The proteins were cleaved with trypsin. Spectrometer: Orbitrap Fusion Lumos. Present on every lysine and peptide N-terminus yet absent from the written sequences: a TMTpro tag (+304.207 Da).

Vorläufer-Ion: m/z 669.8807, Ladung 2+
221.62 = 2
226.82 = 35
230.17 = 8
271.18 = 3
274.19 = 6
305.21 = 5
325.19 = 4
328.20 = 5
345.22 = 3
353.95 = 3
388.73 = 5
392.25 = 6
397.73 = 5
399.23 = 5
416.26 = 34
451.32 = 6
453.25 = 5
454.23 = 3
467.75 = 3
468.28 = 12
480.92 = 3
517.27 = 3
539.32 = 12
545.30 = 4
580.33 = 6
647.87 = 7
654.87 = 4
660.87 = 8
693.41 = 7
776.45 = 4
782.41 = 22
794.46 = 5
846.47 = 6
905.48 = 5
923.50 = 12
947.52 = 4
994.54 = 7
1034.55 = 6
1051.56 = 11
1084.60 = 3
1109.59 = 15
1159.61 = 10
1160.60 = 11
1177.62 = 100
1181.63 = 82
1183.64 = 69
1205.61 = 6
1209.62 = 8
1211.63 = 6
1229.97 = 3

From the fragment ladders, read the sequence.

The neutral mass is 1337.747 Da for the 2+ precursor at m/z 669.8807.

Reading from the C-terminal end, the y series starts at water plus a proton (19.018):
y(n) 345.22: +326.20 = a gap (residues unknown)
y(n) 416.26: +71.04 = A
y(n) 545.30: +129.04 = E
y(n) 846.47: +301.17 = a gap (residues unknown)
y(n) 947.52: +101.05 = T
Subtract the last y ion from the whole peptide (MH+): 391.23 = S with the terminal +304.21

b fragments, read from the N-terminus, starting with one proton (1.007):
b1 392.25: +391.24 = S with the terminal +304.21
b3 580.33: +188.08 = a gap, perhaps G + M, or S + T
b4 693.41: +113.08 = L/I
b5 794.46: +101.05 = T
b6 923.50: +129.04 = E
b7 994.54: +71.04 = A
b8 1051.56: +57.02 = G
Step from the last b ion to MH+ less water: 269.18 = a gap, perhaps L/I + R

Given the precursor mass, the b ion at 580.33 and the y ion at 846.47 break bonds that are 87.04 apart: S

Putting the steps together: STSLTEAG[269.18 Da]. This is not a full sequence. L is written for L/I.

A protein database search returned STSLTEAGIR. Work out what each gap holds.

The gap of 269.18 is IR, calculated 269.185.
Total: 1337.748 Da calculated, 1337.747 Da from the precursor.

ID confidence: high, 99%
Explained peaks:
271.18  y2-17
305.21  tag ion
328.20  y3-17
345.22  y3
392.25  b1
399.23  y4-17
416.26  y4
545.30  y5
580.33  b3
660.87  precursor-18^2+
693.41  b4
776.45  b5-18
794.46  b5
846.47  y8
905.48  b6-18
923.50  b6
947.52  y9
994.54  b7
1051.56  b8